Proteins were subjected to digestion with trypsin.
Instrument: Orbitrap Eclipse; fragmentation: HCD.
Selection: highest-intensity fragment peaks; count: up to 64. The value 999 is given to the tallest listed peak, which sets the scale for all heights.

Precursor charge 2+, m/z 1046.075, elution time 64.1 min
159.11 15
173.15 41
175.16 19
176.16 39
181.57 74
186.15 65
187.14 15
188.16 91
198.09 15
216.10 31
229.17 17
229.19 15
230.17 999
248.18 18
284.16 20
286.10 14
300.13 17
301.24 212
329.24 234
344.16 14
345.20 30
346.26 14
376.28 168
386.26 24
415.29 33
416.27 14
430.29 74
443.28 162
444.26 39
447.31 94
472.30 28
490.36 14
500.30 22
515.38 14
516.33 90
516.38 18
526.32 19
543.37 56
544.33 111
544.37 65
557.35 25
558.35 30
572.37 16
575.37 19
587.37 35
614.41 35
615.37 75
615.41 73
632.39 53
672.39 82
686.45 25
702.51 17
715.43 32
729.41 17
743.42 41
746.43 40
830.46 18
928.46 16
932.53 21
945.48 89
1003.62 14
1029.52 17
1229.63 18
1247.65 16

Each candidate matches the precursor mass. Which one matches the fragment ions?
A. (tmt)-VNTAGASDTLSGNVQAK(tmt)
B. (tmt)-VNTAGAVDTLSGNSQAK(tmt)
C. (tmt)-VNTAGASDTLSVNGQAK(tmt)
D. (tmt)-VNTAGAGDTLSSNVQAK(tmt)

(tmt)-VNTAGASDTLSVNGQAK(tmt), choice C. Looking at matched b and y ions, we get 12 for A, 9 for B, 14 for C and 9 for D.

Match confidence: very high
Ion assignments: 198.09 is internal NT-18 | 216.10 is internal NT | 230.17 is intact tag | 300.13 is internal NGQ | 301.24 is a1 | 329.24 is b1 | 344.16 is internal NTAG | 376.28 is y1 | 415.29 is a2 | 430.29 is y2-17 | 443.28 is b2 | 447.31 is y2 | 516.33 is a3 | 526.32 is b3-18 | 544.33 is b3 | 558.35 is y3-17 | 575.37 is y3 | 587.37 is a4 | 615.37 is b4 | 632.39 is y4 | 672.39 is b5 | 715.43 is a6 | 729.41 is y5-17 | 743.42 is b6 | 746.43 is y5 | 830.46 is b7 | 928.46 is b8-17 | 932.53 is y7 | 945.48 is b8